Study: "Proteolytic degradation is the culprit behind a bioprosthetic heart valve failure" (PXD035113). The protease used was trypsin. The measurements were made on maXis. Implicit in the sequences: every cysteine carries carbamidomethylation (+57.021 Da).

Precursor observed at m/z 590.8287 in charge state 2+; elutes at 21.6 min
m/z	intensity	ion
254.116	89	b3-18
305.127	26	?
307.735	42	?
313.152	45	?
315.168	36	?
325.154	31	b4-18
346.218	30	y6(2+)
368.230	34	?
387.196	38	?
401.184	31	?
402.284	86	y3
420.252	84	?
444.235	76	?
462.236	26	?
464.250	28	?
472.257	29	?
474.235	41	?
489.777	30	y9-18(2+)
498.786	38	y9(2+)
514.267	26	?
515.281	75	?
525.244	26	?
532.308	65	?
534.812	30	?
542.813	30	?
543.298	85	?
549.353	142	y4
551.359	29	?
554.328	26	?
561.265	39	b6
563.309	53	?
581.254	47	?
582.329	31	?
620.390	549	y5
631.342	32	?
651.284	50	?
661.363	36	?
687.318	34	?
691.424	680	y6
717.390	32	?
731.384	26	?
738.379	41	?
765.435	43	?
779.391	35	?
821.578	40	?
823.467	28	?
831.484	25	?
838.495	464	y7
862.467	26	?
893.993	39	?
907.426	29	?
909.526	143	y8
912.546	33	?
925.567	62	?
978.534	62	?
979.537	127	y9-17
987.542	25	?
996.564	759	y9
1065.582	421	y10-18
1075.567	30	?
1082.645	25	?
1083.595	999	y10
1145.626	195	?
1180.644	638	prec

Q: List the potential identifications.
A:
- PSSAFAAFVKR (99%)

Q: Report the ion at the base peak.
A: What appears at m/z 1083.595 is y10, namely the last 10 residues (SSAFAAFVKR), charge 1+.

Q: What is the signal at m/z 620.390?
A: m/z 620.390 = y5; the last 5 residues (AFVKR), charge 1+.

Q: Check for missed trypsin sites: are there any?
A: The chain stayed uncut after K10, which makes 1.

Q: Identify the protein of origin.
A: Complement C3 (C3, P01024), residues 1062 to 1072.